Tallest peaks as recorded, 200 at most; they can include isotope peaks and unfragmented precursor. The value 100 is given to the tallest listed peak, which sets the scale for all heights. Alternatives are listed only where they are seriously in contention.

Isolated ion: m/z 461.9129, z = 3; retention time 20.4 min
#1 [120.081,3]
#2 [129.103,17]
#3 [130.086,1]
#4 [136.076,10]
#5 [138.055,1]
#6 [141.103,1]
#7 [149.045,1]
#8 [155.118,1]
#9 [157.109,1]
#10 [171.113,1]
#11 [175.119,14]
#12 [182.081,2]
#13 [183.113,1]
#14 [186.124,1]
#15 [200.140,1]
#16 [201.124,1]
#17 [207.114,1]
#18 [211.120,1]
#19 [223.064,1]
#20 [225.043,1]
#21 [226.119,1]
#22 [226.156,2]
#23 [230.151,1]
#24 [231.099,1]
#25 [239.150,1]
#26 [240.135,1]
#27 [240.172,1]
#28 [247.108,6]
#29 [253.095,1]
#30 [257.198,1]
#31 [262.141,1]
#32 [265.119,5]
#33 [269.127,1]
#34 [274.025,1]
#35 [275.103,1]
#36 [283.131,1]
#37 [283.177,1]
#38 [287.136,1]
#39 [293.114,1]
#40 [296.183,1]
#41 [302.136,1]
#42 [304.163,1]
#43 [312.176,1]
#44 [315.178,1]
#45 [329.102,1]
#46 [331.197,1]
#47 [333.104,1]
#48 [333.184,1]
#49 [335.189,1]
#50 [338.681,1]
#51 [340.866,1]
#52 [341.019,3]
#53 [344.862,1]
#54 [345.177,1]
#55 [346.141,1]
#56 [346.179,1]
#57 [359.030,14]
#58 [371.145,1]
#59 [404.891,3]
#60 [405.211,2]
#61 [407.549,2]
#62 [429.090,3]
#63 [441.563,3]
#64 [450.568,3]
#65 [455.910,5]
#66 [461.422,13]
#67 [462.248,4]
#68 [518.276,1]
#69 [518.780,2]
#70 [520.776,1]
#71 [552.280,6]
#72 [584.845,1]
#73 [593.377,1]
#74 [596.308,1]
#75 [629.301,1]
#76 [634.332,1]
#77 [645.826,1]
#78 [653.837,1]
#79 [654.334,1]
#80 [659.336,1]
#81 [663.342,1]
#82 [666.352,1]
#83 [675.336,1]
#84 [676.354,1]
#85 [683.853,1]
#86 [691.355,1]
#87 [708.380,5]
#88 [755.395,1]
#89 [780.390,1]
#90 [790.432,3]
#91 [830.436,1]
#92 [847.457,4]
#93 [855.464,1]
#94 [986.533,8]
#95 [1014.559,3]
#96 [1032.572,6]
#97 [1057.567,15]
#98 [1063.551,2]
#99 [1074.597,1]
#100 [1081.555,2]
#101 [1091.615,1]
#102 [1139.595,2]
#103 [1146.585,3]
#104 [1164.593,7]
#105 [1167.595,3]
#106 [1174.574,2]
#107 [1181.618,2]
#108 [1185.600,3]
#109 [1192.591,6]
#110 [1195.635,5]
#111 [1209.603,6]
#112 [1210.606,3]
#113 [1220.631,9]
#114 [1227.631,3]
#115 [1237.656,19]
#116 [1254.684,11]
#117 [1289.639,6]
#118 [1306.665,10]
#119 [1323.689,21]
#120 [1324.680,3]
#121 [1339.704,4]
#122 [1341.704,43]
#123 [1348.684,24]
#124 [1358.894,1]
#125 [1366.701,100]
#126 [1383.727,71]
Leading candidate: EYARRRFTER
Chance of being right: 99%
Modifications: none
Calculated monoisotopic mass: 1382.7167 Da
Intensity explained: 30%
Backbone bonds with an ion: 8 of 9
From protein: Lipid droplet-regulating VLDL assembly factor AUP1 (AUP1, Q9Y679)
Location: 395-404
Observed mass: 1382.717 Da
Explained peaks: 1383.727 = precursor | 1237.656 = y9-NH3 | 175.119 = y1 | 1254.684 = y9 | 136.076 = imm(Y) | 1192.591 = b9-NH3 | 552.280 = y4 | 265.119 = a2 | 455.910 = precursor-H2O^3 | 708.380 = y5 | 847.457 = y6-NH3 | 120.081 = imm(F) | 1063.551 = b8-NH3 | 405.211 = y3 | 1074.597 = y8-NH3 | 304.163 = y2 | 1091.615 = y8 | 275.103 = b2-H2O | 596.308 = b9-H2O^2 | 691.355 = y5-NH3 | 293.114 = b2 | 676.354 = b5 | 157.109 = y1-H2O | 338.681 = b5^2 | 346.141 = b3-H2O | 340.866 = y7^3 | 287.136 = y2-NH3

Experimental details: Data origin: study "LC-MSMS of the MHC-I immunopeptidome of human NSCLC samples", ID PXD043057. This sample is of Homo sapiens origin. Experimental condition: material: lung tumor tissue; clinical group: non-small cell lung carcinoma; extract: MHC class I immunoprecipitation (W6/32), eluted peptides. No protease was used to prepare these peptides. Which instrument? orbitrap.